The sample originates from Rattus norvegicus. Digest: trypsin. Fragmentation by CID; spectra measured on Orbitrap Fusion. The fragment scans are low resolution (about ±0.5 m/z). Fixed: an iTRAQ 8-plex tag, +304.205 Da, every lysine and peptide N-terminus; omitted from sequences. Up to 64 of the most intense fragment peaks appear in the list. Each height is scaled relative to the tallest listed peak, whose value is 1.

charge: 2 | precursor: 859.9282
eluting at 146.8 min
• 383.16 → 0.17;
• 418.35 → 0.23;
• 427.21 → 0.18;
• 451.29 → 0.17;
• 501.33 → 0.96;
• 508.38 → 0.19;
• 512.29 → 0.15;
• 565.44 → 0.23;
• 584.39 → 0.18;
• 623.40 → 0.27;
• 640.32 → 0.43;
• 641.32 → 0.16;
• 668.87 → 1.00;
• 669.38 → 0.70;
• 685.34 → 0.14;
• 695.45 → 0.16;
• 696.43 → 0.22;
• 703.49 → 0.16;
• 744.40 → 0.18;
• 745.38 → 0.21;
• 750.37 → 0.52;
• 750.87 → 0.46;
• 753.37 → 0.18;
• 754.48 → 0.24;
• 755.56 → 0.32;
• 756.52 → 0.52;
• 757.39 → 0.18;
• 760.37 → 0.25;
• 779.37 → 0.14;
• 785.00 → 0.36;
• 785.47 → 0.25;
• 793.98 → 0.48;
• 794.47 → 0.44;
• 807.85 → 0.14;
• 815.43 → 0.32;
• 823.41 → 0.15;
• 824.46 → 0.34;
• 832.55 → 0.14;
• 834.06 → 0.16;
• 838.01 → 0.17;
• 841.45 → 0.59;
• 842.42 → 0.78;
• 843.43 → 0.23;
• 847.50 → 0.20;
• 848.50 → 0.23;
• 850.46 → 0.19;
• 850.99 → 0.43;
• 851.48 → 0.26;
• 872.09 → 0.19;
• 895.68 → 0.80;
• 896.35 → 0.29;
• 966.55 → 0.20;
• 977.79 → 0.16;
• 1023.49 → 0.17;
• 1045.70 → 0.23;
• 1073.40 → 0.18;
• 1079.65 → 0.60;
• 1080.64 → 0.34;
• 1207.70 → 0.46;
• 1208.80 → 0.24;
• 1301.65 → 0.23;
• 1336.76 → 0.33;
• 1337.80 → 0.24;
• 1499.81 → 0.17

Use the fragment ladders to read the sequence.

The precursor has m/z 859.9282 and charge 2+, which gives a neutral mass of 1717.842 Da.

The y series goes from the C-terminus, and its starting value is water plus a proton (19.018):
y ion 383.16: +364.14 = residues not identified by this step
y ion 512.29: +129.13 = E
y ion 640.32: +128.03 = Q
y ion 753.37: +113.05 = L/I
y ion 824.46: +71.09 = A
y ion 1023.49: +199.03 = a gap, perhaps A + Q
y ion 1301.65: +278.16 = a gap, perhaps D + Y, or F + M, or M + M(+15.99)
Remainder from the last y ion to MH+: 417.20 = L/I with the terminal +304.21

Starting from a proton (1.007), the b series reads from the N-terminus:
b1 418.35: +417.34 = L/I with the terminal +304.21
b2 565.44: +147.09 = F
b3 696.43: +130.99 = M
b5 895.68: +199.25 = a gap, perhaps A + Q
b6 966.55: +70.87 = A
b7 1079.65: +113.10 = L/I
b8 1207.70: +128.05 = Q
b9 1336.76: +129.06 = E
b10 1499.81: +163.05 = Y
End of the b ladder to MH+ - H2O: 201.03 = a gap, perhaps N + S

That gives LFM<199.25>ALQEY<201.03>; these steps do not settle the rest. Leu and Ile weigh the same, so both are written L.

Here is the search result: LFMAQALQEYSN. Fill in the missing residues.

199.25 = AQ (calculated 199.096)
201.03 = SN (calculated 201.075)
Whole peptide: calculated 1717.865 Da, measured 1717.842.

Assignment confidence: almost certain
Matched peaks: [(383.16, "y3"), (418.35, "b1"), (512.29, "y4"), (565.44, "b2"), (640.32, "y5"), (641.32, "y5 M+1"), (696.43, "b3"), (753.37, "y6"), (824.46, "y7"), (850.99, "precursor-H2O++"), (895.68, "b5"), (966.55, "b6"), (1023.49, "y9"), (1079.65, "b7"), (1080.64, "b7 M+1"), (1207.70, "b8"), (1208.80, "b8 M+1"), (1301.65, "y11"), (1336.76, "b9"), (1337.80, "b9 M+1"), (1499.81, "b10")]